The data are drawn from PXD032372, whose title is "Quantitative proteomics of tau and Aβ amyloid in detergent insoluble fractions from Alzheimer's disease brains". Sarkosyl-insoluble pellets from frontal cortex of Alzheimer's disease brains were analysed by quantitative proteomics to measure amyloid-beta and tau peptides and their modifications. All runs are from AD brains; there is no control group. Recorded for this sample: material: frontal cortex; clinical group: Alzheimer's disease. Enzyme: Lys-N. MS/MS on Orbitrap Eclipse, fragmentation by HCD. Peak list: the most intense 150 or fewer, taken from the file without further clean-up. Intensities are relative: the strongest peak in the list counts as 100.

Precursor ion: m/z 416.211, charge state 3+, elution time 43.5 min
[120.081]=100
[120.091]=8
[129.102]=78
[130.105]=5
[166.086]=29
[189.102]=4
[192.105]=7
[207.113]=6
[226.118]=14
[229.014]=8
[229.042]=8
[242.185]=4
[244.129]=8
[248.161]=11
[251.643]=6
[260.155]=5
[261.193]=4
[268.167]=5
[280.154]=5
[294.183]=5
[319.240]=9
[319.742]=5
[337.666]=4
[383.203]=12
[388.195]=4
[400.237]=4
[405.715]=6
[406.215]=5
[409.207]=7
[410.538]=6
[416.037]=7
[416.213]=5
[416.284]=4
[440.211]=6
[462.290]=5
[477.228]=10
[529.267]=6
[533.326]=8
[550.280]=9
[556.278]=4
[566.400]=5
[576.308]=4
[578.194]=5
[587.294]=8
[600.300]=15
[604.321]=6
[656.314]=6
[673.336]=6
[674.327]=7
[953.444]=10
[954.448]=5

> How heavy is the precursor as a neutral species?
Applying (m/z − 1.00728) × 3 yields 1245.611 Da.

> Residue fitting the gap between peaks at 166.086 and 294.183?
Spacing 128.097 -> lysine (K), residue mass 128.095.

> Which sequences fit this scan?
KRDFGSFDKF
Reliability: near certain

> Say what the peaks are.
y1 166.086
y2 294.183
y3 409.207
y4 556.278
b3 400.237
b5 604.321
b8 953.444
b8++ 477.228
b3-NH3 383.203
b3-NH3++ 192.105
b5-NH3 587.294
b6-H2O 673.336
b6-NH3 674.327
b6-NH3++ 337.666
precursor-NH3+++ 410.538
precursor+++ 416.213
int DK 244.129
imm(F) 120.081
b8 13C 954.448

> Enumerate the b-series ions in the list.
b3, b5 and b8.